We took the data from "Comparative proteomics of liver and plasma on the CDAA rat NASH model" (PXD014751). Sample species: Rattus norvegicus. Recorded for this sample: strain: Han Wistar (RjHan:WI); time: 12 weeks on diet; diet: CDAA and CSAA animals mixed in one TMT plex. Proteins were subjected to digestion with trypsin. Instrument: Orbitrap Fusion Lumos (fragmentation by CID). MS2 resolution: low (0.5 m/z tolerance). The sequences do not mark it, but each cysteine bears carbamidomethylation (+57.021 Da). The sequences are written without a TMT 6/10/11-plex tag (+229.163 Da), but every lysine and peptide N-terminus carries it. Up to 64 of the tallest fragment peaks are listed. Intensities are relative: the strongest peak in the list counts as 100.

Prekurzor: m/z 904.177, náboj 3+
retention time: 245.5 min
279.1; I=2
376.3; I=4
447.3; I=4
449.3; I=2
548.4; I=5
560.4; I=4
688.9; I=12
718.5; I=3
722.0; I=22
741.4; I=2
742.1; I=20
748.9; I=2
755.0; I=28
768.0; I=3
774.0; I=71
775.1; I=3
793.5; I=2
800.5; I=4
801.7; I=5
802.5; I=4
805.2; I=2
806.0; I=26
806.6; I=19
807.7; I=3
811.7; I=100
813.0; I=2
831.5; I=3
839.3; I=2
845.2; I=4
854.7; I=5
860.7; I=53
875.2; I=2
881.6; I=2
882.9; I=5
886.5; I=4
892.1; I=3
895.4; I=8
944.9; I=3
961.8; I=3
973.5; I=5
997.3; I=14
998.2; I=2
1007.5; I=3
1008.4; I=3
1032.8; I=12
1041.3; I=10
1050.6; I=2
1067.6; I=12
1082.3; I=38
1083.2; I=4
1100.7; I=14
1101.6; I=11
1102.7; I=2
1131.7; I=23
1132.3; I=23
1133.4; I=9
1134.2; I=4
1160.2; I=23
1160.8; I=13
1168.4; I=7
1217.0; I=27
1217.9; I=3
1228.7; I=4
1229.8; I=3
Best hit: YNTFGEALKQPDGIAVVGIFL (near certain, 99%)
Modifications: only the fixed ones | Matched intensity: 30% | Bond coverage: 10 of 20 | Protein match: Carbonic anhydrase 3 (Ca3, P14141) | Position in protein: 127-147
Peak labels:
1082.3,b16++
1217.0,b19++
806.0,b10++
1131.7,b17++
742.1,b9++
997.3,b14++
1100.7,y11
1032.8,b15++
1101.6,y11 13C
548.4,y5
854.7,b11++
1228.7,y12
718.5,y7
1229.8,y12 13C
831.5,y8
279.1,y2
793.5,y13++
449.3,y4